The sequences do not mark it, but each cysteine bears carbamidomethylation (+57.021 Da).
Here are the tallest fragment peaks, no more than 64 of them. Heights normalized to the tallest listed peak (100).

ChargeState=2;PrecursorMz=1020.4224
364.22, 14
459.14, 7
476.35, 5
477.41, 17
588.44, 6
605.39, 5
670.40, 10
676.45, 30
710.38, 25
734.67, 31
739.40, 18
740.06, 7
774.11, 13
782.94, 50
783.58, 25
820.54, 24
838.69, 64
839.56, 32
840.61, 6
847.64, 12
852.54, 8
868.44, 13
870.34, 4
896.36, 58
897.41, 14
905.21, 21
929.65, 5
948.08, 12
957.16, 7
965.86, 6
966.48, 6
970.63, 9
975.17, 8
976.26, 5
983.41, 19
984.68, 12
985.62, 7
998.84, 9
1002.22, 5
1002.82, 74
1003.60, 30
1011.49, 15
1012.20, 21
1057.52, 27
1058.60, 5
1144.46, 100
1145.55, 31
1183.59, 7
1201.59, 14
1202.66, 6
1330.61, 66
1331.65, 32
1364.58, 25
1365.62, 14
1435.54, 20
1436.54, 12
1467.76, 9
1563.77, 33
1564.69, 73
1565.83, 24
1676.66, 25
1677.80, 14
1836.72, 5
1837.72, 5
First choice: ACDEPHWSSMYAQLCGK
Confidence: 99%
PTMs: only the fixed ones
Mass error: -1.6 ppm
Explained intensity: 73%
Bond coverage: 14 of 16
Assignments:
* 364.22 = y3
* 476.35 = b4
* 477.41 = y4
* 588.44 = y5-NH3
* 605.39 = y5
* 676.45 = y6
* 710.38 = b6
* 734.67 = y12(2+)
* 782.94 = y13(2+)
* 838.69 = y14-H2O(2+) or b14(2+)
* 847.64 = y14(2+)
* 868.44 = a7
* 896.36 = b7
* 897.41 = b7 M+1
* 905.21 = y15(2+)
* 970.63 = y8
* 983.41 = b8
* 1011.49 = precursor-H2O(2+)
* 1057.52 = y9
* 1058.60 = y9 M+1
* 1144.46 = y10
* 1145.55 = y10 M+1
* 1183.59 = b10-H2O
* 1201.59 = b10
* 1202.66 = b10 M+1
* 1330.61 = y11
* 1331.65 = y11 M+1
* 1364.58 = b11
* 1365.62 = b11 M+1
* 1435.54 = b12
* 1436.54 = b12 M+1
* 1467.76 = y12
* 1563.77 = b13
* 1564.69 = y13
* 1565.83 = y13 M+1
* 1676.66 = b14
* 1677.80 = b14 M+1
* 1836.72 = b15
* 1837.72 = b15 M+1

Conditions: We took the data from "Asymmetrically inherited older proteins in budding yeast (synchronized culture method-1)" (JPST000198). Organism of origin: Saccharomyces cerevisiae. The study looks for older proteins that are asymmetrically kept by budding yeast mother cells during division. Cells were synchronized in G1 with alpha-factor mating pheromone, then grown through one cycle while newly made proteins were labelled with a stable isotope amino acid. Mother and daughter cells were then separated and analysed in three datasets, each split into fractions. Proteins were digested with trypsin. The instrument was LTQ Orbitrap. The fragment scans are low resolution (about ±0.5 m/z).